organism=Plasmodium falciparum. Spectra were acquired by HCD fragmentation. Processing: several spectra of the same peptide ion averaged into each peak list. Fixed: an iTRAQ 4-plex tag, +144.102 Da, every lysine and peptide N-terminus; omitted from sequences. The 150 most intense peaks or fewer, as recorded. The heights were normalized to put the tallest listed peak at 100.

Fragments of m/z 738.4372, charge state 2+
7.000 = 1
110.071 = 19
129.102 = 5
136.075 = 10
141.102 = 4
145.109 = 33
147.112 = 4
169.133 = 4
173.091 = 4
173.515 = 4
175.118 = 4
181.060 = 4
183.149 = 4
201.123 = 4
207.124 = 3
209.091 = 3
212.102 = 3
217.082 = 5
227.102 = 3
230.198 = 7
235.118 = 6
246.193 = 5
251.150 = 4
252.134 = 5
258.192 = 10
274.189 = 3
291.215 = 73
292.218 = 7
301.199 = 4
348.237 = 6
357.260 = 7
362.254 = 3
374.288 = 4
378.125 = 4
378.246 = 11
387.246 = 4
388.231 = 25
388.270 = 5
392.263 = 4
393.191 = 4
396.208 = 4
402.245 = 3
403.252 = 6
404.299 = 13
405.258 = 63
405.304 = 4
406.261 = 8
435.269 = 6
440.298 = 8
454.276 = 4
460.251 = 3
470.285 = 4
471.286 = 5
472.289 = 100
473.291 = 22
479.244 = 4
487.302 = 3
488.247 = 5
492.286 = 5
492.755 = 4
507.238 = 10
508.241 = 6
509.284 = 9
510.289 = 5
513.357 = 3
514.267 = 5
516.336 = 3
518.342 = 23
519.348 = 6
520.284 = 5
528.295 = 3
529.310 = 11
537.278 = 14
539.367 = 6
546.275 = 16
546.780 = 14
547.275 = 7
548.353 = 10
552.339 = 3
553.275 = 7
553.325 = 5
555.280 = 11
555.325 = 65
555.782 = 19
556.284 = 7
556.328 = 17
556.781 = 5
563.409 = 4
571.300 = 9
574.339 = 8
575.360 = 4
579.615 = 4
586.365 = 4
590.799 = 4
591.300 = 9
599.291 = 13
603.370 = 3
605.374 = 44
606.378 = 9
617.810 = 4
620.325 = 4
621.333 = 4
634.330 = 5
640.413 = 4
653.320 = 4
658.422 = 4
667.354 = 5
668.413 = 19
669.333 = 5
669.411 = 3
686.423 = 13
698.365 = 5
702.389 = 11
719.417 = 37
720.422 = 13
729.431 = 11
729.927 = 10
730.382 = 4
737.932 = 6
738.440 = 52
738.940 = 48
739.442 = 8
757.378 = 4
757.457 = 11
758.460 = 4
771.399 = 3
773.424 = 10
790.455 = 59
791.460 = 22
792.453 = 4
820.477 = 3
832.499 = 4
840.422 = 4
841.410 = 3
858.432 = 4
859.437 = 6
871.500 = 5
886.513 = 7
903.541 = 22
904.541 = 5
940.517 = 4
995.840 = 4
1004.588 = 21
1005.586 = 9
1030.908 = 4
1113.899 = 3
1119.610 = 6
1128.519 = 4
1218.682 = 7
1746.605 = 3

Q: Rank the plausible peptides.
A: IVDTIANSLNK
Confidence: 99%
Could also be: -

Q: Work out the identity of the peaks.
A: 145.109 whole tag, 201.123 int. SL, 217.082 int. DT, 230.198 a(1), 258.192 b(1), 274.189 y(1)-NH3, 291.215 y(1), 292.218 y(1) iso1, 357.260 b(2), 387.246 y(2)-H2O, 388.231 y(2)-NH3, 405.258 y(2), 406.261 y(2) iso1, 454.276 b(3)-H2O, 472.289 b(3), 473.291 b(3) iso1, 518.342 y(3), 519.348 y(3) iso1, 555.325 b(4)-H2O, 556.328 b(4)-H2O iso1, 605.374 y(4), 606.378 y(4) iso1, 658.422 a(5), 668.413 b(5)-H2O, 669.411 b(5)-H2O iso1, 686.423 b(5), 702.389 y(5)-NH3, 719.417 y(5), 720.422 y(5) iso1, 729.431 prec-H2O++, 729.927 prec-H2O++ iso1, 738.440 prec++, 738.940 prec++ iso1, 739.442 prec++ iso2, 757.457 b(6), 758.460 b(6) iso1, 773.424 y(6)-NH3, 790.455 y(6), 791.460 y(6) iso1, 792.453 y(6) iso2, 871.500 b(7), 886.513 y(7)-NH3, 903.541 y(7), 904.541 y(7) iso1, 940.517 b(8)-H2O, 1004.588 y(8), 1005.586 y(8) iso1, 1119.610 y(9), 1218.682 y(10)

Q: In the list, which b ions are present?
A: b1, b2, b3, b5, b6 and b7.

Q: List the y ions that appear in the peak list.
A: y1, y2, y3, y4, y5, y6, y7, y8, y9 and y10.

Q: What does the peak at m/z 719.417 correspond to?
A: Ion y(5) is the peak at m/z 719.417: the last 5 residues (NSLNK), charge 1+.